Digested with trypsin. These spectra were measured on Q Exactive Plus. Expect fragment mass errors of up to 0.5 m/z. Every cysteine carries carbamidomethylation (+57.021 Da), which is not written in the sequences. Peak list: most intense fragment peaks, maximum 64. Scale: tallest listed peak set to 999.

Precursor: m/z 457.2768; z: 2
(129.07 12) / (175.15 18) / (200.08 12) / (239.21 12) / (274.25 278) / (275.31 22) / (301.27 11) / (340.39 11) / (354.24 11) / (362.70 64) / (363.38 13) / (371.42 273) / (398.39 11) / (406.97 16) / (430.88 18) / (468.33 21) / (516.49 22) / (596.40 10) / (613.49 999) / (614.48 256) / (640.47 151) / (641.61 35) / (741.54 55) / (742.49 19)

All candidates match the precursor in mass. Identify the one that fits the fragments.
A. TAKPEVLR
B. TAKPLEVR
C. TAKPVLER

Choice B (TAKPLEVR). Looking at matched b and y ions, we get 9 for A, 11 for B and 9 for C.

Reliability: almost certain, 99%
Peaks accounted for: 613.49 [y_5+] | 274.25 [y_2+] | 371.42 [y_6++] | 614.48 [y_5+ M+1] | 640.47 [b_6+] | 741.54 [y_6+] | 641.61 [b_6+ M+1] | 516.49 [y_4+] | 742.49 [y_6+ M+1] | 301.27 [b_3+]